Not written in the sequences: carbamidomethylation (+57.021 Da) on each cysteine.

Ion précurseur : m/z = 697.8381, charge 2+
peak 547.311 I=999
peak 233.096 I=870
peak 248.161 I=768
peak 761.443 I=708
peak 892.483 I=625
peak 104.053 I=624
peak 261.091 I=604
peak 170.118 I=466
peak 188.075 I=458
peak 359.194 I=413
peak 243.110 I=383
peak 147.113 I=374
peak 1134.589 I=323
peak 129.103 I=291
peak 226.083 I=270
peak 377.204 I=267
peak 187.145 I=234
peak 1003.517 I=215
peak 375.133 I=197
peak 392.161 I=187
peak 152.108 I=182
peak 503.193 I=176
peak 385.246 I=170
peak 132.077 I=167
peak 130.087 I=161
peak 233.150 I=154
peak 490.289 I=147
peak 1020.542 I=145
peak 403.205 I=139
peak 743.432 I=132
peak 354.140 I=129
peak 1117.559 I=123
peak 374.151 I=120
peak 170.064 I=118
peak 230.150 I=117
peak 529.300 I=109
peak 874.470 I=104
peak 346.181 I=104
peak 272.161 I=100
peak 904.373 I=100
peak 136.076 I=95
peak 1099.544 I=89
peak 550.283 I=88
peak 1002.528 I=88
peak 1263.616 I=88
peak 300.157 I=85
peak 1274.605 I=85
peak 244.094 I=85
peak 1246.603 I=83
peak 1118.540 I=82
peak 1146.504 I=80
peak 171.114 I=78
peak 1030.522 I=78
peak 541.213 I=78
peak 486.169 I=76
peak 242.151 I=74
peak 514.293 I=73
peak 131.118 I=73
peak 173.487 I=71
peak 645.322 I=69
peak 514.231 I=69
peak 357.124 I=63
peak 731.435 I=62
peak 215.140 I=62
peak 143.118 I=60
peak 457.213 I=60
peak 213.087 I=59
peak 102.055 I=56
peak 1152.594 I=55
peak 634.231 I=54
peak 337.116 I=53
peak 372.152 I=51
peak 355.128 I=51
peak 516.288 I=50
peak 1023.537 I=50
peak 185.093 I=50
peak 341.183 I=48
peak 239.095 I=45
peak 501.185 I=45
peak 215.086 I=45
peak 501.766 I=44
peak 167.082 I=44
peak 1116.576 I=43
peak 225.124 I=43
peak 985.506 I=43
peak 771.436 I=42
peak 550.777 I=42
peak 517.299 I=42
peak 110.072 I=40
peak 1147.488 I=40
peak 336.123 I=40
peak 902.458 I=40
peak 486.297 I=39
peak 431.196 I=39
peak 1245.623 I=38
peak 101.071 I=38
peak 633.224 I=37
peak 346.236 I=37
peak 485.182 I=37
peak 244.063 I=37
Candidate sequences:
  MENQMK[hydroxyisobutyryl]GLETK 90%
Mods: hydroxyisobutyrylation on K6; Calculated monoisotopic mass: 1393.6581 Da; Matched intensity: 71%; Cleavages seen: 9 of 10; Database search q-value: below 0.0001; Precursor neutral mass: 1393.662 Da; Residues the ladder does not order: M1-E2
Fragment matches:
* 147.113 = y1
* 248.161 = y2
* 377.204 = y3
* 490.289 = y4
* 547.311 = y5
* 761.443 = y6
* 892.483 = y7
* 1020.542 = y8
* 1134.589 = y9
* 261.091 = b2
* 375.133 = b3
* 503.193 = b4
* 634.231 = b5
* 129.103 = y1-H2O
* 130.087 = y1-NH3
* 230.150 = y2-H2O
* 359.194 = y3-H2O
* 529.300 = y5-H2O
* 743.432 = y6-H2O
* 874.470 = y7-H2O
* 1002.528 = y8-H2O
* 1003.517 = y8-NH3
* 501.766 = y8-H2O++
* 1116.576 = y9-H2O
* 1117.559 = y9-NH3
* 1245.623 = y10-H2O
* 1246.603 = y10-NH3
* 357.124 = b3-H2O
* 485.182 = b4-H2O
* 486.169 = b4-NH3
* 233.096 = a2
* 143.118 = int GL-CO
* 171.114 = int GL
* 226.083 = int EN-H2O
* 243.110 = int NQ
* 244.094 = int EN
* 272.161 = int K[hydroxyisobutyryl]G
* 300.157 = int GLE
* 346.181 = int MK[hydroxyisobutyryl]
* 354.140 = int ENQ-H2O
* 372.152 = int ENQ
* 374.151 = int NQM
* 385.246 = int K[hydroxyisobutyryl]GL
* 403.205 = int MK[hydroxyisobutyryl]G
* 516.288 = int MK[hydroxyisobutyryl]GL
* 101.071 = imm(Q)
* 102.055 = imm(E)
* 104.053 = imm(M)

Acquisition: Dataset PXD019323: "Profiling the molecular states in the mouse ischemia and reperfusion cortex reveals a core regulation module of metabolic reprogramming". Species: Mus musculus. Digestion protease: trypsin. The measurements used Q Exactive Plus as the mass spectrometer and HCD for fragmentation.